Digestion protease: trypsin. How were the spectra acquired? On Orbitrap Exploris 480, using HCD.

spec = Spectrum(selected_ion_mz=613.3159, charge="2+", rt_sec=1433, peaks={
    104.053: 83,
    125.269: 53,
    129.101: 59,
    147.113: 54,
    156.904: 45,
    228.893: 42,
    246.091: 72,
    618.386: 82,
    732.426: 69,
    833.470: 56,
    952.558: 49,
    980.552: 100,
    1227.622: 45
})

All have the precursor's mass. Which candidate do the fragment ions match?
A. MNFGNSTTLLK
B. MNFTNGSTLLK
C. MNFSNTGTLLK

Candidate B. Matched ions (b and y): 4 for A, 6 for B and 4 for C.

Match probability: 0.99
Fragment annotation: imm. M = 104.053, y1-H2O = 129.101, y1 = 147.113, b2 = 246.091, y6 = 618.386, y7 = 732.426, y8 = 833.470, y9 = 980.552